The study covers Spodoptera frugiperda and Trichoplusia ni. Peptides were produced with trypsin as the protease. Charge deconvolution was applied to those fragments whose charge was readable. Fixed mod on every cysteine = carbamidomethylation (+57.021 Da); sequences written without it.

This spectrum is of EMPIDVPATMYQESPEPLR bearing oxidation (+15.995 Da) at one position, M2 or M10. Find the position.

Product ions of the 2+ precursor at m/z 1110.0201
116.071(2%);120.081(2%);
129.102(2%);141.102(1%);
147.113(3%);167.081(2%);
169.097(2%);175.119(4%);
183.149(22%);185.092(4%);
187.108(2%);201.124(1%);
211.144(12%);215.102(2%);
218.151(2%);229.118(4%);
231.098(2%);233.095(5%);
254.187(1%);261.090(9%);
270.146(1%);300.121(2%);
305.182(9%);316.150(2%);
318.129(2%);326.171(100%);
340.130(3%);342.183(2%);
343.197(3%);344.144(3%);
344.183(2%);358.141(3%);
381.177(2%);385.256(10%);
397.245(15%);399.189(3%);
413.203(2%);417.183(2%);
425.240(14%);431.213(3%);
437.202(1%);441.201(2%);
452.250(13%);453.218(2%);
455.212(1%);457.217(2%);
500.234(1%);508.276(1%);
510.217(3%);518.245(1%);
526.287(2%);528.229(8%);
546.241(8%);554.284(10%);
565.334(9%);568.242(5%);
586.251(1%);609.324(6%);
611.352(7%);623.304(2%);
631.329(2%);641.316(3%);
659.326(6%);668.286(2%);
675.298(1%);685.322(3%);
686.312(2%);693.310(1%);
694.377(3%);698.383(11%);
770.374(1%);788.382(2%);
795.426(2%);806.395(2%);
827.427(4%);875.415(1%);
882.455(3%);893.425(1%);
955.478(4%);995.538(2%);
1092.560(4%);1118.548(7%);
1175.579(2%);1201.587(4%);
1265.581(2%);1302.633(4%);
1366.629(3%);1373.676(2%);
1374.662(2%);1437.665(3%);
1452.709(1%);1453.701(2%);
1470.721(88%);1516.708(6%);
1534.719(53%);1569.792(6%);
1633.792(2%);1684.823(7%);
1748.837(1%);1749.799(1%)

With the modification on M10 there is a fit to b2 at 261.090, b6 at 685.322 and y13 at 1534.719; with it on M2 there is not. The modification resides on M10; written in full, EMPIDVPATM[Oxidation]YQESPEPLR.

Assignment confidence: secure, 99%
Peak assignments: 175.119: y1 | 233.095: a2 | 261.090: b2 | 270.146: int PAT | 326.171: int PID | 340.130: b3-H2O | 342.183: int MPI | 358.141: b3 | 385.256: y3 | 417.183: int PATM[Oxidation] | 425.240: int PIDV | 453.218: b4-H2O | 568.242: b5-H2O | 586.251: b5 | 611.352: y5 | 685.322: b6 | 698.383: y6 | 827.427: y7 | 955.478: y8 | 1118.548: y9 | 1201.587: y10-CH4SO | 1265.581: y10 | 1302.633: y11-CH4SO | 1366.629: y11 | 1373.676: y12-CH4SO | 1437.665: y12 | 1470.721: y13-CH4SO | 1516.708: y13-H2O | 1534.719: y13 | 1569.792: y14-CH4SO | 1633.792: y14 | 1684.823: y15-CH4SO